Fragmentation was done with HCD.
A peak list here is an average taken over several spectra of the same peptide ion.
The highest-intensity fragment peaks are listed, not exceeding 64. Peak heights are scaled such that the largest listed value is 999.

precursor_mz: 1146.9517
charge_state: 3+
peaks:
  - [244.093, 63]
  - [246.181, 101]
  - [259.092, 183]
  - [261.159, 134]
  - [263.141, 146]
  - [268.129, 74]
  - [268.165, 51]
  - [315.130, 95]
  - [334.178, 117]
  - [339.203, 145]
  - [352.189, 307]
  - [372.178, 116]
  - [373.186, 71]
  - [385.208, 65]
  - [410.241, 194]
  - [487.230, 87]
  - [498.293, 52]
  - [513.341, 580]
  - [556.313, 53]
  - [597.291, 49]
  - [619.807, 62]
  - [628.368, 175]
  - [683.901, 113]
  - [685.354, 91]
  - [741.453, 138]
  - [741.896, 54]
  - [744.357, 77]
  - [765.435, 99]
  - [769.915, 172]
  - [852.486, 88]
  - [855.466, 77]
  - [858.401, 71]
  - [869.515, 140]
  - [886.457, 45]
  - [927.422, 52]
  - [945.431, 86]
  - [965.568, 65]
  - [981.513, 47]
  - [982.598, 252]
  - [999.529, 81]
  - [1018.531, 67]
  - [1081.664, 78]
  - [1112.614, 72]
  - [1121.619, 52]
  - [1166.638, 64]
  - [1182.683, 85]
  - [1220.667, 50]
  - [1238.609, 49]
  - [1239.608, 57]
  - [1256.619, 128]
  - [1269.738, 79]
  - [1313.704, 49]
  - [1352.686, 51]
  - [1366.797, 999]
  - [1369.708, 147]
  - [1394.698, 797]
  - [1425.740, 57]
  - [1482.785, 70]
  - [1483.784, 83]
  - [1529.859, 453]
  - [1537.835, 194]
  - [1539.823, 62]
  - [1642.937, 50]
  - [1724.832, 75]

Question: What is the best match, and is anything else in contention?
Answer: EELPQFNSPTILLAENIYPSTVLQLDPAVVK
ID confidence: confident

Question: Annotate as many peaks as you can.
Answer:
internal-EN	244.09
y2	246.18
b2	259.09
internal-PAV	268.17
internal-AEN	315.13
internal-LPQ	339.20
b3	372.18
internal-PQF	373.19
internal-PSTV	385.21
internal-PQFN	487.23
internal-PSTVL	498.29
y5	513.34
b5	597.29
y6	628.37
y13(2+)	683.90
y7	741.45
b6	744.36
y14(2+)	765.44
y8-NH3	852.49
b7	858.40
y8	869.52
b8-H2O	927.42
b8	945.43
y9-NH3	965.57
y9	982.60
y10	1081.66
b11-H2O	1238.61
b11-H2O+i	1239.61
b11	1256.62
y12	1269.74
b12-NH3	1352.69
y13	1366.80
b12	1369.71
b13	1482.79
b13+i	1483.78
y14	1529.86
y15	1642.94

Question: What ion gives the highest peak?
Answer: m/z 1366.797 corresponds to y13, i.e. the last 13 residues (PSTVLQLDPAVVK), charge 1+.

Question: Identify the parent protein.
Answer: PEP-dependent dihydroxyacetone kinase, phosphoryl donor subunit DhaM (dhaM, P37349), residues 388 to 418.

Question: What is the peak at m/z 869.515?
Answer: That's y8 at m/z 869.515, in other words the last 8 residues (QLDPAVVK), charge 1+.